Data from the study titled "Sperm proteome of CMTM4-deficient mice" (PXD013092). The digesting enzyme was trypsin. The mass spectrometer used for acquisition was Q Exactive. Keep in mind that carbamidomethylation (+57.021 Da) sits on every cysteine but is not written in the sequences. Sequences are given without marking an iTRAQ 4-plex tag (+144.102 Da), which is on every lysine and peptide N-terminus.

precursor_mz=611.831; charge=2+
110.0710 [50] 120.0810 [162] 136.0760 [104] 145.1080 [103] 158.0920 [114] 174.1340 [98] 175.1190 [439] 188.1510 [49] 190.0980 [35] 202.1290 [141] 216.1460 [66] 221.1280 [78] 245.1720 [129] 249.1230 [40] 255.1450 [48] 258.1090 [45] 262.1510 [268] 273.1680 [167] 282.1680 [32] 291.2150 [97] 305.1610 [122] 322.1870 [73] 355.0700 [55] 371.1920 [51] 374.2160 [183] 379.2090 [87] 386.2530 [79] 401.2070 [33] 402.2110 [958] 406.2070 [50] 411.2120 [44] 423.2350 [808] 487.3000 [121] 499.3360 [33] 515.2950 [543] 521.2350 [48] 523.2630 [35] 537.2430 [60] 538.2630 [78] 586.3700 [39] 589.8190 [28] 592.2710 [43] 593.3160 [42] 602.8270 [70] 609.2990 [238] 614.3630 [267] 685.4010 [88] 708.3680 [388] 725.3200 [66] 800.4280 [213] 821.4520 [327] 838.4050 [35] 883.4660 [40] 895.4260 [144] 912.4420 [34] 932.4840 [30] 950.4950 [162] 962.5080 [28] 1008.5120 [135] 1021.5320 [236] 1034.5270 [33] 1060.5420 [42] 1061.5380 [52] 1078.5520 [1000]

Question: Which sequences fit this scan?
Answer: GAEIVADTFR (secure)

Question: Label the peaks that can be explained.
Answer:
F immonium 120.0810
cleaved tag 145.1080
y1-17 158.0920
a1 174.1340
y1 175.1190
b1 202.1290
internal TF-28 221.1280
a2 245.1720
internal TF 249.1230
b2 273.1680
y2-17 305.1610
y2 322.1870
a3 374.2160
b3 402.2110
y3-17 406.2070
y3 423.2350
a4 487.3000
b4 515.2950
y4-17 521.2350
y4 538.2630
a5 586.3700
y5-17 592.2710
p-18^2 602.8270
y5 609.2990
b5 614.3630
b6 685.4010
y6 708.3680
b7 800.4280
y7 821.4520
b8-18 883.4660
y8-18 932.4840
y8 950.4950
y9 1021.5320